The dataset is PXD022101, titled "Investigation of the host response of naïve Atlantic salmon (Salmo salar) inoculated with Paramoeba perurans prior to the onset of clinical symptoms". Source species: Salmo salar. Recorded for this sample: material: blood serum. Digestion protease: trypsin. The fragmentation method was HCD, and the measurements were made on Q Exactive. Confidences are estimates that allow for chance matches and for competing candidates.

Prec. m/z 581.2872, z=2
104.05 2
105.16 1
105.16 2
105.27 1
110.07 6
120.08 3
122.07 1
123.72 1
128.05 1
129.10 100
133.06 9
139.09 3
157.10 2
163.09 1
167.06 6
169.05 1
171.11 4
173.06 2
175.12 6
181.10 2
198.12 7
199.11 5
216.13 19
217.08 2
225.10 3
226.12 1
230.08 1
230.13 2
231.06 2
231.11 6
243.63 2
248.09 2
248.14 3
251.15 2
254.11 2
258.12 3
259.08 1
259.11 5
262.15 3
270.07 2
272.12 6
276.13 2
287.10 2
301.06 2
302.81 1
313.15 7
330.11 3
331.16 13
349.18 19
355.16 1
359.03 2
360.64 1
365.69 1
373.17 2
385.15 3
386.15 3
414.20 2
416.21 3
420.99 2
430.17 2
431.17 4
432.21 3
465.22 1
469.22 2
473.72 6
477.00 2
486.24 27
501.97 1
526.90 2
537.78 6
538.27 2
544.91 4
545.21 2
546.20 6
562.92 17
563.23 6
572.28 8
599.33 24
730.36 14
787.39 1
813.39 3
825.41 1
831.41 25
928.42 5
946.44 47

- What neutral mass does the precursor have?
  M = (m/z − 1.00728) × 2 = 1160.560 Da.

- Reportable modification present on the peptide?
  Modifications to report: none.

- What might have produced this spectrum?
  SKDTMLHSSR
Reliability: firm, 99%

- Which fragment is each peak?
  104.05 Imm-M | 110.07 Imm-H | 175.12 y1 | 198.12 b2-18 | 199.11 b2-17 | 216.13 b2 | 217.08 int. DT | 225.10 int. HS | 251.15 int. LH | 262.15 y2 | 313.15 b3-18 | 331.16 b3 | 349.18 y3 | 365.69 y6^2 | 414.20 b4-18 | 416.21 y7^2 | 432.21 b4 | 469.22 y4-17 | 473.72 y8^2 | 486.24 y4 | 537.78 y9^2 | 572.28 precursor-18^2 | 599.33 y5 | 730.36 y6 | 813.39 b7 | 831.41 y7 | 928.42 y8-18 | 946.44 y8

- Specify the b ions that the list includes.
  b2, b3, b4 and b7.